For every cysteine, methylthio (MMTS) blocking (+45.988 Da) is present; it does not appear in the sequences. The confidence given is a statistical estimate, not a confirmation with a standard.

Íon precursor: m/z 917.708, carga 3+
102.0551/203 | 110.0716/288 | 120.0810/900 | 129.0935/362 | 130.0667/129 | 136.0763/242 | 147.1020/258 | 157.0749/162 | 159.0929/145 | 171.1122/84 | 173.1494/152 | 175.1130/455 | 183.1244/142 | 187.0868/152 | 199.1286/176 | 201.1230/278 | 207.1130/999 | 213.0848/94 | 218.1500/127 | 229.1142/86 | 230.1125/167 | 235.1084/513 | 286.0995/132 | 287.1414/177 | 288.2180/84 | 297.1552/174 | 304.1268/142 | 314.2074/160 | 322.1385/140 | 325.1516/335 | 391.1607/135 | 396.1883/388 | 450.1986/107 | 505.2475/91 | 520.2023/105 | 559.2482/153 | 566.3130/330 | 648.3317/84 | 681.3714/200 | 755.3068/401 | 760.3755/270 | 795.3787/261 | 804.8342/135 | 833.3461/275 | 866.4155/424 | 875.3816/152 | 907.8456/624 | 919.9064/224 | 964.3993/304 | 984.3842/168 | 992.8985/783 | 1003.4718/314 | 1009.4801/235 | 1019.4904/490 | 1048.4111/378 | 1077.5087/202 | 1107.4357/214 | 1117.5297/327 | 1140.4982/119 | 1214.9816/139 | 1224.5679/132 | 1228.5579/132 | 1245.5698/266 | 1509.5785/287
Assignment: SFSSETQGLCGVCDQNHANDFMLR
Reliability: very high
Mods: only the fixed ones | Formula: C111H171N33O39S5 | Bond coverage: 15 of 23 | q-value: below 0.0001 | Species: Gallus gallus | Precursor neutral mass: 2750.102 Da | Order taken from the database: S1-F2, S4-E5, T6-Q7, C13-D14, N19-D20, F21-R24
Peak assignments:
| m/z | ion |
|---|---|
| 566.3130 | y4 |
| 795.3787 | y6 |
| 866.4155 | y7 |
| 1003.4718 | y8 |
| 1117.5297 | y9 |
| 1245.5698 | y10 |
| 1509.5785 | y12 |
| 755.3068 | y12^2+ |
| 804.8342 | y13^2+ |
| 833.3461 | y14^2+ |
| 907.8456 | y15^2+ |
| 964.3993 | y16^2+ |
| 992.8985 | y17^2+ |
| 1107.4357 | y19^2+ |
| 235.1084 | b2 |
| 322.1385 | b3 |
| 1228.5579 | y10-17 |
| 984.3842 | y17-17^2+ |
| 1048.4111 | y18-17^2+ |
| 304.1268 | b3-18 |
| 391.1607 | b4-18 |
| 520.2023 | b5-18 |
| 207.1130 | a2 |
| 171.1122 | internal GL |
| 230.1125 | internal TQ |
| 102.0551 | immonium E |
| 110.0716 | immonium H |
| 120.0810 | immonium F |

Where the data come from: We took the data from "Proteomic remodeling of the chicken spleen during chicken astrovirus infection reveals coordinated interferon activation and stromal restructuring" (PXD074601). Taxonomy: Gallus gallus. Conditions of this sample: strain: specific-pathogen-free White Leghorn; material: spleen; time: 4 days post-infection. The peptides come from proteins digested with trypsin. For these measurements the instrument was Q Exactive.